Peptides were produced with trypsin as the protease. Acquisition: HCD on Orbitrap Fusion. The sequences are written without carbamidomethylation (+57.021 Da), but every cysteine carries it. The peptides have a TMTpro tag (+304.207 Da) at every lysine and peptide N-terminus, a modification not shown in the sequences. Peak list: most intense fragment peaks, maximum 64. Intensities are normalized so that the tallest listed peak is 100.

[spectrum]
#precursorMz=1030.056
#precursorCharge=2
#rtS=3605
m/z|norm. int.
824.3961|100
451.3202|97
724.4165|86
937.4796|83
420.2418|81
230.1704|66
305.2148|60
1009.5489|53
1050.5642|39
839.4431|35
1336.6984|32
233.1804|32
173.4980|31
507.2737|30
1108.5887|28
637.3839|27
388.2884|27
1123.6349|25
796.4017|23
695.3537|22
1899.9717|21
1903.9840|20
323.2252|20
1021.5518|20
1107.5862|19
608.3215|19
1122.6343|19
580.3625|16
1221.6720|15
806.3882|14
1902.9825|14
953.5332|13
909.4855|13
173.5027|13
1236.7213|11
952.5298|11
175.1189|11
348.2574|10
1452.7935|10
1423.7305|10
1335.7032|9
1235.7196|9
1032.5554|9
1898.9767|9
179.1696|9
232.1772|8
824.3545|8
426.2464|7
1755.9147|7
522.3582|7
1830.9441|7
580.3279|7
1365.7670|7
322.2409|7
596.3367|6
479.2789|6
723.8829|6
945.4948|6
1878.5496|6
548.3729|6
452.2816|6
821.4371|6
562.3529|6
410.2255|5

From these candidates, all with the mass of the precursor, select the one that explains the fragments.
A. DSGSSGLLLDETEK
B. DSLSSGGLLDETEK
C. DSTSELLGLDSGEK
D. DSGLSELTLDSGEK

C
Tally of matched b and y ions: 5 for A, 5 for B, 18 for C and 10 for D.

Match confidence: almost certain, 99%
Peak labels: [(451.3202, "y1"), (580.3625, "y2"), (637.3839, "y3"), (724.4165, "y4"), (839.4431, "y5"), (952.5298, "y6"), (1009.5489, "y7"), (1122.6343, "y8"), (1235.7196, "y9"), (420.2418, "b1"), (507.2737, "b2"), (608.3215, "b3"), (695.3537, "b4"), (824.3961, "b5"), (937.4796, "b6"), (1050.5642, "b7"), (1107.5862, "b8"), (1335.7032, "b10"), (562.3529, "y2-H2O"), (821.4371, "y5-H2O"), (806.3882, "b5-H2O"), (1032.5554, "b7-H2O"), (479.2789, "a2"), (580.3279, "a3"), (796.4017, "a5"), (909.4855, "a6"), (1021.5518, "precursor-NH3²⁺"), (305.2148, "whole tag"), (953.5332, "y6 isotope"), (1123.6349, "y8 isotope"), (1236.7213, "y9 isotope")]